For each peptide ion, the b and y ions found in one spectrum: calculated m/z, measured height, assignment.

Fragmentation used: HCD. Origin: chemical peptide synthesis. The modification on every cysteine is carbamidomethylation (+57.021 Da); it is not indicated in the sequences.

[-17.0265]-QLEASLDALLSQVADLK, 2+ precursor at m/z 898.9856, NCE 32
147.113	43 "y1"
225.123	33 "b2"
260.197	38 "y2"
354.166	100 "b3"
375.224	38 "y3"
425.203	72 "b4"
446.261	37 "y4"
512.235	56 "b5"
545.329	29 "y5"
625.319	13 "b6"
740.346	44 "b7"
760.420	97 "y7"
811.383	51 "b8"
873.504	85 "y8"
924.467	18 "b9"
986.588	51 "y9"
1057.625	38 "y10"
1172.652	80 "y11"
1285.736	25 "y12"
1372.768	18 "y13"

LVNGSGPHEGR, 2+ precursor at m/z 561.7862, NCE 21
213.160	22 "b2"
232.140	10 "y2"
327.203	6 "b3"
361.183	5 "y3"
398.688	3 "y8++"
455.710	100 "y9++"
471.256	4 "b5"
505.244	16 "y10++"
595.295	9 "y5"
652.316	14 "y6"
739.348	6 "y7"
762.389	6 "b8"
796.370	15 "y8"
891.432	9 "b9"
910.413	44 "y9"

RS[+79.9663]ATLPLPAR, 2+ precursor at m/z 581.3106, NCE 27
175.119	71 "y1"
324.107	48 "b2"
343.209	51 "y3"
496.192	10 "b4"
553.346	100 "y5"
609.276	40 "b5"
666.430	29 "y6"
767.477	24 "y7"
819.412	54 "b7"
838.515	65 "y8"
987.502	34 "b9"

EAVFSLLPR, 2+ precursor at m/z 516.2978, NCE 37
175.119	13 "y1"
201.087	58 "b2"
272.172	36 "y2"
300.155	7 "b3"
385.256	25 "y3"
498.340	33 "y4"
585.372	100 "y5"
732.440	97 "y6"
831.509	20 "y7"
902.546	3 "y8"

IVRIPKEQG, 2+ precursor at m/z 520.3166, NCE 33
204.098	57 "y2"
213.160	19 "b2"
290.202	10 "b5++"
333.140	10 "y3"
354.250	10 "b6++"
369.261	62 "b3"
418.771	43 "b7++"
461.235	10 "y4"
463.775	14 "y8++"
482.345	81 "b4"
482.801	48 "b8++"
558.288	33 "y5"
579.398	10 "b5"
707.493	100 "b6"
827.473	24 "y7"
836.535	76 "b7"
926.542	14 "y8"

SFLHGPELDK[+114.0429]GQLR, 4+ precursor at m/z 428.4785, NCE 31
175.119	17 "y1"
235.108	14 "b2"
243.129	2 "b4++"
288.203	20 "y2"
358.214	10 "y5++"
384.687	2 "b7++"
415.728	5 "y6++"
416.262	15 "y3"
455.241	15 "y11+++"
472.270	6 "y7++"
473.283	100 "y4"
485.251	4 "b4"
492.935	3 "y12+++"
542.272	5 "b5"
585.317	16 "y9++"
613.828	7 "y10++"
682.357	11 "y11++"
715.421	9 "y5"
768.367	9 "b7"
830.448	11 "y6"
881.452	2 "b8"
943.532	4 "y7"

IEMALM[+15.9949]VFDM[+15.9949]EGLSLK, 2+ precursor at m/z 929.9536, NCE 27
147.113	20 "y1"
243.134	71 "b2"
260.197	26 "y2"
347.229	42 "y3"
374.174	29 "b3"
445.212	48 "b4"
517.334	21 "y5"
558.296	27 "b5"
646.377	13 "y6"
651.309	14 "y11++"
705.331	15 "b6"
804.399	14 "b7"
808.890	19 "y14++"
908.439	37 "y8"
1055.508	100 "y9"
1154.576	49 "y10"
1301.612	46 "y11"
1414.696	26 "y12"
1485.733	17 "y13"
1599.710	19 "b14"

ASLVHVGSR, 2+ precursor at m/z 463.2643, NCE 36
159.076	10 "b2"
175.119	15 "y1"
262.151	3 "y2"
272.160	6 "b3"
278.154	57 "y5++"
319.172	38 "y3"
327.688	11 "y6++"
371.229	1 "b4"
384.230	1 "y7++"
418.241	68 "y4"
427.746	5 "y8++"
508.288	3 "b5"
555.300	100 "y5"
654.368	47 "y6"
767.452	12 "y7"
854.484	4 "y8"